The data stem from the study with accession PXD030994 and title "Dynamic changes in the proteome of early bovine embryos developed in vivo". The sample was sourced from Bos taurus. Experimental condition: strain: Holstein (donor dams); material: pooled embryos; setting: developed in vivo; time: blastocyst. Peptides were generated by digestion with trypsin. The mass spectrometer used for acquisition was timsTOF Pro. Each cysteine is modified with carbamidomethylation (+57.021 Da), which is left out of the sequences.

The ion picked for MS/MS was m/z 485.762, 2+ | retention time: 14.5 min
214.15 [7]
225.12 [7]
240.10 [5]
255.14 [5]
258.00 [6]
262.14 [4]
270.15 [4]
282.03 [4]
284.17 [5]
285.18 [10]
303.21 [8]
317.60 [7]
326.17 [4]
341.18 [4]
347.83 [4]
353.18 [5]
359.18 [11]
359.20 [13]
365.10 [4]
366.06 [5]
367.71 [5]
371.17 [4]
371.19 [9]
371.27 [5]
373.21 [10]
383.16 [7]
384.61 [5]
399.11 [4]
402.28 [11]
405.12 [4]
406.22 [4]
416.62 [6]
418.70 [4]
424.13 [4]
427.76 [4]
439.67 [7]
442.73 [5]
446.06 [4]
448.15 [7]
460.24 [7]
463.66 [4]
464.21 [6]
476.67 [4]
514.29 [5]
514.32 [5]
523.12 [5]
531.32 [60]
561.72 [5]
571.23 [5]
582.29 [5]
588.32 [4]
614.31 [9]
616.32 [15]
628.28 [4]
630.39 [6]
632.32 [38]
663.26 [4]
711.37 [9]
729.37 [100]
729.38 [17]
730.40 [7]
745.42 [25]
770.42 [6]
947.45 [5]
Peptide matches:
#1 QLPTATPDK [99%]
Mods: none; Molecular formula: C42H71N11O15; Share of listed intensity explained: 20%; Cleavages seen: 5 of 8; Protein's organism: Bos taurus; Measured neutral mass: 969.509 Da; Stretches of unproven order: Q1-L2, T4-A5, D8-K9
What each peak is:
* 214.15 = a2
* 225.12 = b2-NH3
* 262.14 = y2
* 341.18 = y3-H2O
* 359.20 = y3
* 460.24 = y4
* 614.31 = y6-H2O
* 632.32 = y6
* 711.37 = y7-H2O
* 729.38 = y7